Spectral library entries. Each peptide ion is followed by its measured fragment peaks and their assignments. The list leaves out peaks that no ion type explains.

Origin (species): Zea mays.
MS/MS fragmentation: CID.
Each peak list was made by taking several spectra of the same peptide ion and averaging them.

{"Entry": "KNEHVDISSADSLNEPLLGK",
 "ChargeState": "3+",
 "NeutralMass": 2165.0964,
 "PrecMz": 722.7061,
 "data": {"462.226": [12, "b8++"],"496.738": [12, "b9-H2O++"],"497.235": [16, "b9-NH3++"],"505.740": [16, "b9++"],"527.346": [49, "y5"],"534.765": [13, "y10-NH3++"],"589.766": [15, "b11-H2O++"],"598.773": [24, "b11++"],"608.303": [14, "b5"],"633.285": [10, "b12-H2O++"],"633.779": [22, "b12-NH3++"],"642.284": [38, "b12++"],"656.384": [35, "y6"],"689.827": [15, "b13-H2O++"],"698.832": [17, "b13++"],"716.693": [25, "precursor-H2O+++"],"770.430": [100, "y7"],"820.364": [19, "b15++"],"836.418": [18, "b7"],"883.512": [18, "y8"],"905.445": [10, "b8-H2O"],"923.444": [13, "b8"],"970.539": [36, "y9"],"1081.498": [10, "b10"],"1085.565": [31, "y10"],"1156.619": [10, "y11"]}}
Confidence in the match: firm

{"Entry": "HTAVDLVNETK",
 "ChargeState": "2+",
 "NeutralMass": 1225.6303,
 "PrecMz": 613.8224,
 "data": {"239.109": [10, "b2"],"248.156": [8, "y2"],"327.196": [10, "int LVN"],"409.211": [6, "b4"],"474.213": [6, "y4-NH3"],"491.237": [17, "y4"],"506.228": [8, "b5-H2O"],"524.238": [13, "b5"],"590.306": [10, "y5"],"604.808": [100, "precursor-H2O++"],"609.325": [6, "a6"],"619.310": [7, "b6-H2O"],"637.319": [23, "b6"],"703.389": [14, "y6"],"718.377": [10, "b7-H2O"],"736.386": [20, "b7"],"818.413": [19, "y7"],"832.416": [6, "b8-H2O"],"850.429": [9, "b8"],"917.480": [14, "y8"],"961.458": [5, "b9-H2O"],"979.469": [14, "b9"],"988.516": [49, "y9"],"1080.521": [5, "b10"],"1089.563": [32, "y10"]}}
Confidence in the match: firm